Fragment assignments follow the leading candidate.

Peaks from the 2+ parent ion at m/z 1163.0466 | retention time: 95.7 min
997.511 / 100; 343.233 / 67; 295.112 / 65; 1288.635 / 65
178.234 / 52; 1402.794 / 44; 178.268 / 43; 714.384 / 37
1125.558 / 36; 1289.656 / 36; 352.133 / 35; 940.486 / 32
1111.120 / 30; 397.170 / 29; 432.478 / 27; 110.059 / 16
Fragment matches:
ion	m/z
y3	343.233
y6	714.384
y8	940.486
y9	997.511
y10	1125.558
y11	1288.635
b2	295.112
b3	352.133
First choice: M[Oxidation]FGLENESIYQGPEGWQPVK
Confidence in the match: good
Also possible: none close
PTMs: oxidation on M1 | Elemental formula: C105H153N25O33S | Precursor error: +0.1 ppm | Matched intensity: 61% | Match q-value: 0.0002 | Residues whose order the peaks leave open: M1-F2, L4-I9, P13-E14, G15-Q17, P18-K20

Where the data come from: Yeast (Saccharomyces cerevisiae) strains expressing HA-tagged Tom40 or a Tom40-18 variant were compared with a pdr5-deletion strain carrying the empty p426-ADH vector, four replicates each. The design likely probes proteins associated with the mitochondrial outer membrane translocase Tom40. The sample: organism: Saccharomyces cerevisiae. The peptides result from digestion with trypsin. MS2 fragmentation method: HCD.